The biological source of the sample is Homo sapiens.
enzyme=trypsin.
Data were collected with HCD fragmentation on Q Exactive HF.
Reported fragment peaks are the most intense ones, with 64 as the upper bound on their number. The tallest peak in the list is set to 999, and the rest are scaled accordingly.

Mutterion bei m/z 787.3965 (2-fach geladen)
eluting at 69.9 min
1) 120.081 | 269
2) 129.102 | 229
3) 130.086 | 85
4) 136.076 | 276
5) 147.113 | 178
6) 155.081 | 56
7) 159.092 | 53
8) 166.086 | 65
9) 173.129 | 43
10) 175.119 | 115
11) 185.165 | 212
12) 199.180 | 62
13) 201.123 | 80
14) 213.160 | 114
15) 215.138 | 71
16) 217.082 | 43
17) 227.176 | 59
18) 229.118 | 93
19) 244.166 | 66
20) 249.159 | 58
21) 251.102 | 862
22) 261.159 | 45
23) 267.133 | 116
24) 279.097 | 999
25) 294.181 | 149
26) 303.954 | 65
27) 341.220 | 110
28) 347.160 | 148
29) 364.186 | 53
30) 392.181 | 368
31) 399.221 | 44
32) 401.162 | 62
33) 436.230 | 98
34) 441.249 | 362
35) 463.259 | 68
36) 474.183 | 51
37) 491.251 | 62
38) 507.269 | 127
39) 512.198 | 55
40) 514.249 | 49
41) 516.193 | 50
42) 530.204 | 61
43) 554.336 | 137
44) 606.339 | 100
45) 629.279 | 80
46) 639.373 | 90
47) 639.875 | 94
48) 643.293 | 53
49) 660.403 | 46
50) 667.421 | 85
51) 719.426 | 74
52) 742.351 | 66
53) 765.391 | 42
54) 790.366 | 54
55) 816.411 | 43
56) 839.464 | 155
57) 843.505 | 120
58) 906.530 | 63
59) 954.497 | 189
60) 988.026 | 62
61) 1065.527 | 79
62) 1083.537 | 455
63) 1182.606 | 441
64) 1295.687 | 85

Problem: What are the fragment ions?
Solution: 147.113 is y1 +K | 294.181 is y2 +F | 441.249 is y3 +F | 554.336 is y4 +I | 667.421 is y5 +I | 839.464 is y7 +GD | 954.497 is y8 +D | 1083.537 is y9 +E | 1182.606 is y10 +V | 1295.687 is y11 +I | 279.097 is b2 +N[+0.9840]Y | 392.181 is b3 +I | 491.251 is b4 +V | 129.102 is y1-18 | 130.086 is y1-17 | 1065.527 is y9-18 | 251.102 is a2 | 364.186 is a3 | 185.165 is internal IV-28 | 199.180 is internal II-28 | 201.123 is internal VE-28 | 213.160 is internal IV | 227.176 is internal II | 229.118 is internal VE | 261.159 is internal IF | 399.221 is internal GDII | 120.081 is immonium F | 136.076 is immonium Y

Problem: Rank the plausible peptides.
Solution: N[+0.9840]YIVEDGDIIFFK
Estimated confidence: 98%

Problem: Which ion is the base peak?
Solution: The signal at m/z 279.097 corresponds to b2, namely the first 2 residues (NY), charge 1+.

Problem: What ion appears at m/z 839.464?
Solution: m/z 839.464, ion y7, the last 7 residues (GDIIFFK), charge 1+.